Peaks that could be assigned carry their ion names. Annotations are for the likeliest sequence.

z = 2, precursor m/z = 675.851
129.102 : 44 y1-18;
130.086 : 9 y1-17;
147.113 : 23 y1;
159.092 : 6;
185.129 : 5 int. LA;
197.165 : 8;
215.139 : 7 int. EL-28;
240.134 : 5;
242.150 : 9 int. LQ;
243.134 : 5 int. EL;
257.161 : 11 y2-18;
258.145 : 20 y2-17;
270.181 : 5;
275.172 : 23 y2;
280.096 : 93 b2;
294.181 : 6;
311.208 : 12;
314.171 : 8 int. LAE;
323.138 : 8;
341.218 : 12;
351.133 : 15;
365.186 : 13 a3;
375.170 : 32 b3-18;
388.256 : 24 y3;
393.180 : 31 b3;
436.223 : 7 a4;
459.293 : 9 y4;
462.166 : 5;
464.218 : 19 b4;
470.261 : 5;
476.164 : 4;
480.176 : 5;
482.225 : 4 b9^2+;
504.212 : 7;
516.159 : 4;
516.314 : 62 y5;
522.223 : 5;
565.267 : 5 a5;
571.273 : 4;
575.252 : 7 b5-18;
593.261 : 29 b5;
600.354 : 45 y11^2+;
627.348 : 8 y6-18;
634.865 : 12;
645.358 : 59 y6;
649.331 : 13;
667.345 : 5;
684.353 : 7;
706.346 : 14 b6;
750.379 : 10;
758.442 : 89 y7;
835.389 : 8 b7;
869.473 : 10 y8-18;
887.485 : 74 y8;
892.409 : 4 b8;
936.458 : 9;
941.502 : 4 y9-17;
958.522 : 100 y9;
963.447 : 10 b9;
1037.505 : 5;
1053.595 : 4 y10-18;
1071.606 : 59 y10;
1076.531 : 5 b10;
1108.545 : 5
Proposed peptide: C[Trioxidation]KLAELEGALQK
Assignment confidence: 90%
Other candidates: none found
PTMs: trioxidation on C1; Formula: C56H99N15O21S; Calculated monoisotopic mass: 1349.6861 Da; Matched intensity: 84%; Cleavages seen: 11 of 11; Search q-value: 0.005; Residues the ladder does not order: none

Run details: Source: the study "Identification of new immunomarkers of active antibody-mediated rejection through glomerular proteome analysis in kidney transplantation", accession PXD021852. The sample analysed here came from Homo sapiens. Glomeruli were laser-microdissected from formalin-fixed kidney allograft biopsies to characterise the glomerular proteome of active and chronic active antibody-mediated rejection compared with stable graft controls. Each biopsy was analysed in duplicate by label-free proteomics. Recorded for this sample: material: laser-microdissected glomeruli from FFPE kidney allograft biopsy. Proteolytic enzyme: trypsin. Note that the instrument was Orbitrap Fusion Lumos.